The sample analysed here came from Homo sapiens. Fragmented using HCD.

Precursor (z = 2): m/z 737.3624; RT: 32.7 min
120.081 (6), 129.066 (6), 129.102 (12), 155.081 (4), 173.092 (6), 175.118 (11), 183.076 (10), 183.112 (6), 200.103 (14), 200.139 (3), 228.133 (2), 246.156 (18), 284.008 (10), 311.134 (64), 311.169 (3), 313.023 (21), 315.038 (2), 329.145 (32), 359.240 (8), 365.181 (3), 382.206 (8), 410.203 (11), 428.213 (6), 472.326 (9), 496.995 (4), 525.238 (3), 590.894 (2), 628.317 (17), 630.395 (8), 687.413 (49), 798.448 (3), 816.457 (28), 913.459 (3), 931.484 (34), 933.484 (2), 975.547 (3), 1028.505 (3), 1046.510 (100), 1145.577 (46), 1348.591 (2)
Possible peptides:
1) EAQVDDEGGTLIAR [99%]
PTMs: none
Chemical formula: C60H100N18O25
Calculated monoisotopic mass: 1472.7107 Da
Precursor mass error: -0.3 ppm
Intensity explained: 83%
Source protein: Zinc finger FYVE domain-containing protein 1 (ZFYVE1, Q9HBF4)
Organism: Homo sapiens
Observed mass: 1472.710 Da
Residues the ladder does not order: E1-Q3, G9-T10
Annotation: 173.09 = a2+, 175.12 = y1+, 183.08 = b2-H2O+, 200.10 = internal-AQ, 200.14 = internal-QV-CO, 228.13 = internal-QV, 246.16 = y2+, 311.13 = b3-H2O+, 329.15 = b3+, 359.24 = y3+, 410.20 = b4-H2O+, 428.21 = b4+, 472.33 = y4+, 628.32 = y12-H2O++, 630.40 = y6+, 687.41 = y7+, 798.45 = y8-H2O+, 816.46 = y8+, 931.48 = y9+, 1028.51 = y10-H2O+, 1046.51 = y10+, 1145.58 = y11+